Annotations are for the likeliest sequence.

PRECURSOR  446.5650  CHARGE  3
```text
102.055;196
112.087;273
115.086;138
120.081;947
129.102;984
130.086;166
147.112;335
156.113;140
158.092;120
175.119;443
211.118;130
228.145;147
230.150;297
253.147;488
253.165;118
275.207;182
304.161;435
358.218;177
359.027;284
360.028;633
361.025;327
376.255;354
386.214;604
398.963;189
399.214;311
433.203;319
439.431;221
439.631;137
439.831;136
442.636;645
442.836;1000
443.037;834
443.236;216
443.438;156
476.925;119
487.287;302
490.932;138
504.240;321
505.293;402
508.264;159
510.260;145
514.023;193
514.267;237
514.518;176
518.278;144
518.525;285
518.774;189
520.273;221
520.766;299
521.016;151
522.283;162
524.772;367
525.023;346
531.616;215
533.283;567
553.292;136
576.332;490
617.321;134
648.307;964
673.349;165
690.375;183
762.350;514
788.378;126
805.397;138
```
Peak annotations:
* 147.112 = y_1 +K
* 275.207 = y_2 +K
* 376.255 = y_3 +T
* 505.293 = y_4 +E
* 576.332 = y_5 +A
* 690.375 = y_6 +N
* 805.397 = y_7 +D
* 228.145 = b_2 +AR
* 386.214 = b_4 +GT
* 533.283 = b_5 +F
* 648.307 = b_6 +D
* 762.350 = b_7 +N
* 129.102 = y_1-H2O
* 130.086 = y_1-NH3
* 487.287 = y_4-H2O
* 673.349 = y_6-NH3
* 788.378 = y_7-NH3
* 211.118 = b_2-NH3
* 358.218 = a_4
* 102.055 = immonium E
* 112.087 = immonium R-NH3
* 120.081 = immonium F
Proposed peptides:
#1 ARGTFDNAETKK (0.99)
Modified residues: none; Molecular formula: C56H92N18O20; Monoisotopic mass: 1336.6735 Da; Mass error: -0.3 ppm; Share of listed intensity explained: 42%; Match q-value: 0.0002; Taxon: Homo sapiens; Order taken from the database: A1-R2, G3-T4

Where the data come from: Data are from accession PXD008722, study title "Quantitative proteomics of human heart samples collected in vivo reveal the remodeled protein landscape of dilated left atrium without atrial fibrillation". The sample was obtained from Homo sapiens. Sample details: material: right atrium biopsy; clinical group: mitral valve regurgitation; fraction: 12. Protease: trypsin. These are HCD spectra acquired on Q Exactive.